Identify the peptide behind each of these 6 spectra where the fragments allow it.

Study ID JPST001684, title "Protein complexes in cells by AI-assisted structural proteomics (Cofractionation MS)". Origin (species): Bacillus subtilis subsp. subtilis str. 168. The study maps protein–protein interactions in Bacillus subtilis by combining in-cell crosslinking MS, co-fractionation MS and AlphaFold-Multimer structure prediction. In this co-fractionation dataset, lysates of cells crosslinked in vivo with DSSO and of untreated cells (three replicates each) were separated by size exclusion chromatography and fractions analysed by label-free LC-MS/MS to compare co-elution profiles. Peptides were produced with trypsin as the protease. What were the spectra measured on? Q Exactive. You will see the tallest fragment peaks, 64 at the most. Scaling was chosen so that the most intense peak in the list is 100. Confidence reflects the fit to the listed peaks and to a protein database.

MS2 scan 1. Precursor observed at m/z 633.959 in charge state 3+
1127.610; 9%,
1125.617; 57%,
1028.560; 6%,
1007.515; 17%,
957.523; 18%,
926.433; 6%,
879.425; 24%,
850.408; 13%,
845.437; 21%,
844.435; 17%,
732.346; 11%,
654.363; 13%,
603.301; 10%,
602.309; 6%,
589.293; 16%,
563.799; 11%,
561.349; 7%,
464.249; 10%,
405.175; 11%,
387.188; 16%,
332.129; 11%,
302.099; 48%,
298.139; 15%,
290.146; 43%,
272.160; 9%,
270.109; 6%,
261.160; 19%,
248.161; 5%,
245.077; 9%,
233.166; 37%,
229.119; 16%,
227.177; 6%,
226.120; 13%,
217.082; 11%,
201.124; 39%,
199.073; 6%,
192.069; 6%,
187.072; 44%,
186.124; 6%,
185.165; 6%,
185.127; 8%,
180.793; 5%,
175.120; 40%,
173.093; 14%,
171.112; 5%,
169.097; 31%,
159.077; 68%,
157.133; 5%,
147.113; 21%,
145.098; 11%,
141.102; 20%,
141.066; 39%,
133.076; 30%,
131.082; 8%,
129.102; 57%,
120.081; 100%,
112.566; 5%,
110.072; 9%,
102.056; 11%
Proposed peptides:
#1 GEDLTDFDKFE(me)ALDDR (90%)
PTMs: methylation on E11
Intensity explained: 38%
Stretches of unproven order: G1-E2, L4-D8, A12-L13
Ion assignments:
| m/z | ion |
|---|---|
| 102.056 | E immonium |
| 120.081 | F immonium |
| 159.077 | a2 |
| 175.120 | y1 |
| 187.072 | b2 |
| 290.146 | y2 |
| 302.099 | b3 |
| 405.175 | y3 |
| 589.293 | y5 |
| 732.346 | y6 |
| 879.425 | y7 |
| 1007.515 | y8 |

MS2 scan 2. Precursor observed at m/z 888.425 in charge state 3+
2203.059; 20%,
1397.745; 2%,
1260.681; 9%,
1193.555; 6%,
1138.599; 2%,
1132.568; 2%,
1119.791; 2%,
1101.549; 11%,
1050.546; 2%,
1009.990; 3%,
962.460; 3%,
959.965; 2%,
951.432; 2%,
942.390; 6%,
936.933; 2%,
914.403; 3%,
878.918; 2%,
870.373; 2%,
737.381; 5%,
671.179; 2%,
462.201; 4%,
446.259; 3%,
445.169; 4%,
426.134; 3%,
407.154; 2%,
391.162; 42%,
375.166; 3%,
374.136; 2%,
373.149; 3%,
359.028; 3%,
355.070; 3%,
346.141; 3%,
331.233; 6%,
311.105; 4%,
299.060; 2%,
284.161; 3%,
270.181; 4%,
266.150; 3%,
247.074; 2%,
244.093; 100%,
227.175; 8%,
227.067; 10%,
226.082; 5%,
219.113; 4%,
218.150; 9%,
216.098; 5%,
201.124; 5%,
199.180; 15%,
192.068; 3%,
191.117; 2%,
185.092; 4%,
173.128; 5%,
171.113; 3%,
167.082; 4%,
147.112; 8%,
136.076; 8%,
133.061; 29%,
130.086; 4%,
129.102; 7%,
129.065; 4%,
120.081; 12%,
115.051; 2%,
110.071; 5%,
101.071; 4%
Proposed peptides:
#1 DQFAPSVYDENHPIGE(me)IYQDIAK (85%)
PTMs: methylation on E16
Intensity explained: 66%
Stretches of unproven order: D1-Q2, P5-V7, Y8-N11, P13-I14, G15-I17, Y18-Q19
Ion assignments:
| m/z | ion |
|---|---|
| 101.071 | Q immonium |
| 110.071 | H immonium |
| 120.081 | F immonium |
| 129.102 | y1-H2O |
| 130.086 | y1-NH3 |
| 136.076 | Y immonium |
| 147.112 | y1 |
| 167.082 | int(PS-H2O) |
| 171.113 | int(IG) |
| 185.092 | int(PS) |
| 191.117 | int(FA-CO) |
| 201.124 | y2-NH3 |
| 216.098 | a2 |
| 218.150 | y2 |
| 219.113 | int(FA) |
| 226.082 | b2-H2O |
| 227.067 | b2-NH3 |
| 244.093 | b2 |
| 266.150 | int(PSV-H2O) |
| 284.161 | int(PSV) |
| 331.233 | y3 |
| 373.149 | b3-H2O |
| 374.136 | b3-NH3 |
| 391.162 | b3 |
| 407.154 | int(YQD) |
| 445.169 | b4-NH3 |
| 446.259 | y4 |
| 462.201 | b4 |
| 737.381 | y6 |
| 959.965 | y16++ |
| 1050.546 | y9 |
| 1101.549 | y19++ |
| 1260.681 | y11 |
| 1397.745 | y12 |

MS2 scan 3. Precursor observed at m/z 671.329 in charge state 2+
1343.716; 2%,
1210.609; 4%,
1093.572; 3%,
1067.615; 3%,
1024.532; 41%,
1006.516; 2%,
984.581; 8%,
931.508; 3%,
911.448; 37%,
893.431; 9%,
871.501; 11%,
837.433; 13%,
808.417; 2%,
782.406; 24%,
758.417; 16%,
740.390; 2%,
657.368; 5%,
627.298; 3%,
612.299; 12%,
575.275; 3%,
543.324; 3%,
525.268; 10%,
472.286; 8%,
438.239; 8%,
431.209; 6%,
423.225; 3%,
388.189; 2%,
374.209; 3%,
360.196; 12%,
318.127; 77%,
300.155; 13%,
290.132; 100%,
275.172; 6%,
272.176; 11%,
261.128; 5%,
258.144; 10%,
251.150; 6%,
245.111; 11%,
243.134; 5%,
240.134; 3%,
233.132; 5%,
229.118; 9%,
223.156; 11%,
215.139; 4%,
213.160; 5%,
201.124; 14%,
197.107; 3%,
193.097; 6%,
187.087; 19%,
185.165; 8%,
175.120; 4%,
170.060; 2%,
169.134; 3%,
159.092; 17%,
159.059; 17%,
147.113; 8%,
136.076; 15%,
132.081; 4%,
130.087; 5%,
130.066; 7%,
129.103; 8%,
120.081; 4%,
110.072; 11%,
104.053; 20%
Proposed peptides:
#1 MWIEGLSSYQK (99%)
PTMs: none
Intensity explained: 64%
Stretches of unproven order: G5-L6
Ion assignments:
| m/z | ion |
|---|---|
| 104.053 | M immonium |
| 129.103 | y1-H2O |
| 130.087 | y1-NH3 |
| 136.076 | Y immonium |
| 147.113 | y1 |
| 159.092 | W immonium |
| 201.124 | int(LS) |
| 215.139 | int(IE-CO) |
| 243.134 | int(IE) |
| 258.144 | y2-NH3 |
| 275.172 | y2 |
| 290.132 | a2 |
| 300.155 | int(IEG) |
| 318.127 | b2 |
| 431.209 | b3 |
| 438.239 | y3 |
| 525.268 | y4 |
| 612.299 | y5 |
| 782.406 | y7 |
| 893.431 | y8-H2O |
| 911.448 | y8 |
| 1006.516 | y9-H2O |
| 1024.532 | y9 |
| 1210.609 | y10 |

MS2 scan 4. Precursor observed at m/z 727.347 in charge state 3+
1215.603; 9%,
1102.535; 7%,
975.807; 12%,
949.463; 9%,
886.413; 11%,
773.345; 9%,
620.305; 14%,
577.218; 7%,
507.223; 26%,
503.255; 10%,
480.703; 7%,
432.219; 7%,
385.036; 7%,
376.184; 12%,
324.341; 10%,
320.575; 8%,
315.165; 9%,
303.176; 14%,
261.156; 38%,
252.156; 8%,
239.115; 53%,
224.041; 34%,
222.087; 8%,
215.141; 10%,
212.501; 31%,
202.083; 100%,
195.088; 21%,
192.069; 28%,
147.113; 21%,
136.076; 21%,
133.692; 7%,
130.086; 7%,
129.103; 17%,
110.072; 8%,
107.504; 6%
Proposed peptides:
#1 KAEGARSN[+0.9840]IEC[+71.0371]DTLIMDNK (90%)
Ion assignments:
| m/z | ion |
|---|---|
| 129.103 | y1-H2O |
| 130.086 | y1-NH3 |
| 147.113 | y1 |
| 261.156 | y2 |
| 376.184 | y3 |
| 507.223 | y4 |
| 620.305 | y5 |
| 949.463 | y8 |

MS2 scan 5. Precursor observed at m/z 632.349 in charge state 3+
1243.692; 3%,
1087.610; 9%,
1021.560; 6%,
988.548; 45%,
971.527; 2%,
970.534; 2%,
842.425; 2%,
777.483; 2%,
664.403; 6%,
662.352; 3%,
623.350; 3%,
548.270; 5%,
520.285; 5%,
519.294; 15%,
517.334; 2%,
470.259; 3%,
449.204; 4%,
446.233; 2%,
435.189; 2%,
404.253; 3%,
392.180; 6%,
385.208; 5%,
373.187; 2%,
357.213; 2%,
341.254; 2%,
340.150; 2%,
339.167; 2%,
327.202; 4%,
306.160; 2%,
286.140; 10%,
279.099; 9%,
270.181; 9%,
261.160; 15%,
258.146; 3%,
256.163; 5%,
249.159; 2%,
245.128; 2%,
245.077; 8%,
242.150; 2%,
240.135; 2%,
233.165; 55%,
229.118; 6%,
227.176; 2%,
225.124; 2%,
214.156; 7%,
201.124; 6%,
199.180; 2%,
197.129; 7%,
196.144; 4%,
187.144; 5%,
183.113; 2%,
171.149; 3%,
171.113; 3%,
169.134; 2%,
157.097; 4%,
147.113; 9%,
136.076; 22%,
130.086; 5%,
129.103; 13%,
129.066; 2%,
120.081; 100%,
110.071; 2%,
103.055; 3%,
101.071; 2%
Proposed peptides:
#1 FLYDIGVVPTKE(me)PFQK (40%)
Ion assignments:
| m/z | ion |
|---|---|
| 101.071 | Q immonium |
| 120.081 | F immonium |
| 129.103 | y1-H2O |
| 130.086 | y1-NH3 |
| 136.076 | Y immonium |
| 147.113 | y1 |
| 157.097 | int(GV) |
| 169.134 | int(VP-CO) |
| 171.113 | int(IG) |
| 197.129 | int(VP) |
| 201.124 | int(DI-CO) |
| 229.118 | int(DI) |
| 233.165 | a2 |
| 245.128 | int(PF) |
| 258.146 | y2-NH3 |
| 261.160 | b2 |
| 270.181 | int(IGV) |
| 279.099 | int(YD) |
| 286.140 | int(DIG) |
| 327.202 | int(PTK) |
| 373.187 | int(PFQ) |
| 385.208 | int(DIGV) |
| 392.180 | int(LYD) |
| 449.204 | int(YDIG) |
| 470.259 | int(PTKE(me)) |
| 519.294 | y4 |
| 662.352 | y5 |
| 970.534 | y8-H2O |
| 971.527 | y8-NH3 |
| 988.548 | y8 |
| 1087.610 | y9 |

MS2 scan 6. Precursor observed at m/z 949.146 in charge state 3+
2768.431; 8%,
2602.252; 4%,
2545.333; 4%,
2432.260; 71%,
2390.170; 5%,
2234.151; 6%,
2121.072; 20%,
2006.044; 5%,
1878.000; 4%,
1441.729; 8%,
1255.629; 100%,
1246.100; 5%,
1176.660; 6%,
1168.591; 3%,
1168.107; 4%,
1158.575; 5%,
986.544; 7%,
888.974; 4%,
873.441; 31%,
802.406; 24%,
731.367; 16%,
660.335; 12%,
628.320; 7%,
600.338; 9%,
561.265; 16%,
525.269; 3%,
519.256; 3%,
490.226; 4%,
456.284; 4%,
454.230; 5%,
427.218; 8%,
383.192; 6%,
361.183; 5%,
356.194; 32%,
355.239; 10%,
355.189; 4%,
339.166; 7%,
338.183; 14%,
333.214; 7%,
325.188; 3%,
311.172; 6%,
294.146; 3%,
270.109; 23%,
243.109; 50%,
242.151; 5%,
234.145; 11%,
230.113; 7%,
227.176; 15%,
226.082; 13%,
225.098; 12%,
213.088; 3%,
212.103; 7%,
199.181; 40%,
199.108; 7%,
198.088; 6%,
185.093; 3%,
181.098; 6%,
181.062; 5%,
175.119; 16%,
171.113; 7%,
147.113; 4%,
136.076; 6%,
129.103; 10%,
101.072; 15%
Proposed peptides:
#1 IIQTYQDEN(deam)GKLSVPGDIAAAVAEADR (90%)
#2 IIQTYQ(deam)DENGKLSVPGDIAAAVAEADR (5%)
PTMs: deamidation on N9
Intensity explained: 54%
Stretches of unproven order: Y5-L12, S13-V14, G16-D17, A25-D26
Ion assignments (best match):
| m/z | ion |
|---|---|
| 101.072 | Q immonium |
| 136.076 | Y immonium |
| 171.113 | int(AV) |
| 175.119 | y1 |
| 181.098 | y3++ |
| 199.181 | a2 |
| 212.103 | int(QT-H2O) |
| 227.176 | b2 |
| 230.113 | int(QT) |
| 242.151 | int(IQ) |
| 270.109 | int(PGD) |
| 355.239 | b3 |
| 361.183 | y3 |
| 383.192 | int(PGDI) |
| 454.230 | int(PGDIA) |
| 456.284 | b4 |
| 490.226 | y4 |
| 525.269 | int(PGDIAA) |
| 561.265 | y5 |
| 628.320 | y13++ |
| 660.335 | y6 |
| 731.367 | y7 |
| 802.406 | y8 |
| 873.441 | y9 |
| 986.544 | y10 |
| 1158.575 | y12 |
| 1246.100 | y24++ |
| 1255.629 | y13 |
| 1441.729 | y15 |
| 2390.170 | y23 |
| 2602.252 | y25-NH3 |